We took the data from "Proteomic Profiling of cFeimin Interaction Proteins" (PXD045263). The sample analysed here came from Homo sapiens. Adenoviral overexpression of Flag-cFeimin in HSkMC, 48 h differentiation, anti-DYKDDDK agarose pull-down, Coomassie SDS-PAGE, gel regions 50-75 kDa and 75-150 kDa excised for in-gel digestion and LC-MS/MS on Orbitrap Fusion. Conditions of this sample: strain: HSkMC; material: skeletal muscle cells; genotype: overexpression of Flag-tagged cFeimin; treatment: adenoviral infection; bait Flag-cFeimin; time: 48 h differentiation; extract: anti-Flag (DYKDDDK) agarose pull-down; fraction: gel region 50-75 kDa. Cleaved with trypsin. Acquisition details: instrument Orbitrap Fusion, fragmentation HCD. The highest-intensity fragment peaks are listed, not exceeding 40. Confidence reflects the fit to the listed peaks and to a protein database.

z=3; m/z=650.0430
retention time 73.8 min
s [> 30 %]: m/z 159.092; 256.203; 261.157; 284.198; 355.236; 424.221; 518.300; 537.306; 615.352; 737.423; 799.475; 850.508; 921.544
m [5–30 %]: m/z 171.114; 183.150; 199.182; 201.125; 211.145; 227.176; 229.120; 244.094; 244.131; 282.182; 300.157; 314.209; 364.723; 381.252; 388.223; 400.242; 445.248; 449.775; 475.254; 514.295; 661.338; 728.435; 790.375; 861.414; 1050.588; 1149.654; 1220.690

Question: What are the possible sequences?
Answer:
#1 [Carbamidomethyl]-LIAYPIAVEALSLIYNK (0.85)

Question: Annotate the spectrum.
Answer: 355.236 b3, 518.300 b4, 256.203 a2, 737.423 y6, 424.221 y3, 799.475 b7, 261.157 y2, 921.544 y8, 537.306 y4, 284.198 b2, 850.508 y7, 615.352 b5, 728.435 b6, 1050.588 y9, 201.125 internal LS, 300.157 internal AVE, 229.120 internal VE, 282.182 internal PIA, 314.209 internal LSL, 183.150 internal PI-CO, 227.176 internal LI, 199.182 internal LI-CO, 445.248 internal IAYP, 381.252 internal PIAV, 1220.690 y11, 171.114 b1, 1149.654 y10, 244.131 y2-NH3, 211.145 internal PI

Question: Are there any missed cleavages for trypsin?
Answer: The peptide contains none.

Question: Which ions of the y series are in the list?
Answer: y2, y3, y4, y6, y7, y8, y9, y10 and y11.

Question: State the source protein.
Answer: Maltose/maltodextrin-binding periplasmic protein (malE, P0AEX9, Escherichia coli), residues 129 to 145.

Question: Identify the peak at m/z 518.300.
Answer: The peak at m/z 518.300 is b4: the first 4 residues (LIAY), charge 1+.